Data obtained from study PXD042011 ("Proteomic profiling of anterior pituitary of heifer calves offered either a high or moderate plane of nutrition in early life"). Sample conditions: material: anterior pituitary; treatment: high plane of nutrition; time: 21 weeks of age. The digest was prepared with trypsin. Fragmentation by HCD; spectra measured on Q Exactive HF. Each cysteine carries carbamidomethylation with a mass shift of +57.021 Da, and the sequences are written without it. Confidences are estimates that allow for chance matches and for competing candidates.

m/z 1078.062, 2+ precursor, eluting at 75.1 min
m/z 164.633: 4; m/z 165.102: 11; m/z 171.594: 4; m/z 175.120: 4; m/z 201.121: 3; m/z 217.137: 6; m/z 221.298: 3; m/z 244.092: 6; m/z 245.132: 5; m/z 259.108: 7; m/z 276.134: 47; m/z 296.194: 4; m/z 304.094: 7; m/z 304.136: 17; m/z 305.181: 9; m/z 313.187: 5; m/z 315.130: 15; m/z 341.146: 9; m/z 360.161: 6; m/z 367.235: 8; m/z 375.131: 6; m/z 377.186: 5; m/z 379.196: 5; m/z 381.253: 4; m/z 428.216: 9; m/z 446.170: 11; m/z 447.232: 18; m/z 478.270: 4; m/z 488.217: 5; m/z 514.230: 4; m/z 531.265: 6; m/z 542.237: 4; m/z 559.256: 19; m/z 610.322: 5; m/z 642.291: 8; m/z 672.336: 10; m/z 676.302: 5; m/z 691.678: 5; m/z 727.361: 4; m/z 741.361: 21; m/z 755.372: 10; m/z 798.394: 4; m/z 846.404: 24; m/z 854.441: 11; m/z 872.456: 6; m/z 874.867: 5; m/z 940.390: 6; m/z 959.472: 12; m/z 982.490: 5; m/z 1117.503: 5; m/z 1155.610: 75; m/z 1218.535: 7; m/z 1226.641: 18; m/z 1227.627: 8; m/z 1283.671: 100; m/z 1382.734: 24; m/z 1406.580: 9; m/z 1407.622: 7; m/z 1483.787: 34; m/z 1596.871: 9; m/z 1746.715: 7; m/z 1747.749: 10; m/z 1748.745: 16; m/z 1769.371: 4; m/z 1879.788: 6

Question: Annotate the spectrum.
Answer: y1 175.120, y5 447.232, y7 676.302, y9 846.404, y12 1155.610, y13 1226.641, y14 1283.671, y15 1382.734, y16 1483.787, y17 1596.871, b2 245.132, b3 360.161, b4 488.217, b5 559.256, b6 672.336, b8 872.456, b7-H2O 755.372, b8-H2O 854.441, a2 217.137, int. DQ 244.092, int. QAL 313.187, int. DQA 315.130, int. PVIG 367.235, int. MDQ 375.131, int. DQAL 428.216, int. MDQA 446.170

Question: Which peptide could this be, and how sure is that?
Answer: IMDQALTVGAPVIGLNDSGGAR
Chance of being right: 0.99

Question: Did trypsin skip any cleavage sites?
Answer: None present.

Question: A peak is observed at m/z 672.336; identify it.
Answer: Peak at m/z 672.336, assigned b6: the first 6 residues (IMDQAL), charge 1+.